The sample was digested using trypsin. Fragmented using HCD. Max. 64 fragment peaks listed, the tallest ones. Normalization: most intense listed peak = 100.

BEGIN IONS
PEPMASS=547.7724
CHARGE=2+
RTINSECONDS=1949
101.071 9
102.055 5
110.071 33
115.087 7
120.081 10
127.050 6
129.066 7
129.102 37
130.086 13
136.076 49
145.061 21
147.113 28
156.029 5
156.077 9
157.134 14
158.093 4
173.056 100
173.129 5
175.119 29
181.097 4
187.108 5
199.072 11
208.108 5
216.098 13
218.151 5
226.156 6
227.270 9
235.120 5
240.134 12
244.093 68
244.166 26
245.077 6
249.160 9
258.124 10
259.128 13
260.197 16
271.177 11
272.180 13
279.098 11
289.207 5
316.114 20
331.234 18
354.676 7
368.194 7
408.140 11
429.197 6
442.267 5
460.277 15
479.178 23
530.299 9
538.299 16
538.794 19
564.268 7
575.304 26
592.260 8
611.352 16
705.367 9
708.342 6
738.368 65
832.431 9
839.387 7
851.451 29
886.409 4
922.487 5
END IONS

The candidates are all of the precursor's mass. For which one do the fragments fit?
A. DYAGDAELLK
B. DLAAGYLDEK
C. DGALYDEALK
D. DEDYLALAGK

Best fit: C

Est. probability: 0.99
Fragment annotation:
y1 +K: 147.113
y2 +L: 260.197
y3 +A: 331.234
y4 +E: 460.277
y5 +D: 575.304
y6 +Y: 738.368
y7 +L: 851.451
y8 +A: 922.487
b2 +DG: 173.056
b3 +A: 244.093
y1-H2O: 129.102
y1-NH3: 130.086
y4-H2O: 442.267
a2: 145.061
a3: 216.098
GA-CO internal: 101.071
GA internal: 129.066
DE internal: 245.077
YD internal: 279.098
DEA internal: 316.114
YDE internal: 408.140
DEAL internal: 429.197
YDEA internal: 479.178
imm. E: 102.055
imm. Y: 136.076